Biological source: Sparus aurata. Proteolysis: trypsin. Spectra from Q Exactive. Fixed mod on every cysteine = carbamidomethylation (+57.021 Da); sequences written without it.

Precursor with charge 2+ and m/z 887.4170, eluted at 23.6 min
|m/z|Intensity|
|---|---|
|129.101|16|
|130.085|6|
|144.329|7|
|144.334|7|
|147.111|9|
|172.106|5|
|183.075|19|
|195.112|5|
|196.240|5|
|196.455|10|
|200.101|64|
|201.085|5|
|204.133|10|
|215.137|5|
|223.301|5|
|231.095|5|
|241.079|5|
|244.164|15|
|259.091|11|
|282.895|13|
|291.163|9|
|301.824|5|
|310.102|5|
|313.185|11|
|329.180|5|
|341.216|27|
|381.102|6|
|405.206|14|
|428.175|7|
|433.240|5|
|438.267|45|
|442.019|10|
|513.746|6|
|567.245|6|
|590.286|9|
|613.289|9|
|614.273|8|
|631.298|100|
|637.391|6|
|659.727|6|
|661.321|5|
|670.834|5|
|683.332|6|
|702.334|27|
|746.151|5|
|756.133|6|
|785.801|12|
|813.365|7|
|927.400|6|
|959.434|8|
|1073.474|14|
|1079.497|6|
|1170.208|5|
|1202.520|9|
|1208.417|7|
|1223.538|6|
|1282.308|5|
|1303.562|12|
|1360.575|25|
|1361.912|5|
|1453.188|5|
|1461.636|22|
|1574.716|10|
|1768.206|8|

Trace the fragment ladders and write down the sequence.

A neutral mass of 1772.819 Da follows from the precursor at m/z 887.4170 with charge 2+.

y ions: C-terminus first, starting mass water plus a proton (19.018):
y1 147.111: +128.093 = K
y2 204.133: +57.022 = G
y3 291.163: +87.030 = S
y4 405.206: +114.043 = N
y6 631.298: +226.092 = perhaps E + P (order unknown)
y7 702.334: +71.036 = A
y9 959.434: +257.100 = perhaps A + W, or C(+57.02) + P, or E + Q (order unknown)
y10 1073.474: +114.040 = N
y11 1202.520: +129.046 = E
y12 1303.562: +101.042 = T
y13 1360.575: +57.013 = G
y14 1461.636: +101.061 = T
y15 1574.716: +113.080 = L/I
From the last y ion up to MH+: 199.11 = perhaps A + Q (order unknown)

b-ion series, N-terminus onward, starting at 1.007 (a proton):
b2 200.101: +199.094 = perhaps A + Q (order unknown)
b3 313.185: +113.084 = L/I

Partial sequence: (199.094 Da)LTGTEN(257.100 Da)A(226.092 Da)NSGK. Leu and Ile weigh the same, so both are written L.

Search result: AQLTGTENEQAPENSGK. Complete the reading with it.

- AQ: calculated 199.096, observed 199.094
- EQ: calculated 257.101, observed 257.100
- PE: calculated 226.095, observed 226.092
Calculated mass 1772.818 Da; observed 1772.819 Da.

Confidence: 99%
What each peak is: 129.101 = y1-H2O; 130.085 = y1-NH3; 147.111 = y1; 172.106 = a2; 183.075 = b2-NH3; 200.101 = b2; 204.133 = y2; 215.137 = int LT; 231.095 = int TE; 291.163 = y3; 313.185 = b3; 405.206 = y4; 428.175 = int PENS; 613.289 = y6-H2O; 614.273 = y6-NH3; 631.298 = y6; 683.332 = b7-H2O; 702.334 = y7; 813.365 = y8-NH3; 927.400 = b9-NH3; 959.434 = y9; 1073.474 = y10; 1202.520 = y11; 1223.538 = b12-NH3; 1303.562 = y12; 1360.575 = y13; 1461.636 = y14; 1574.716 = y15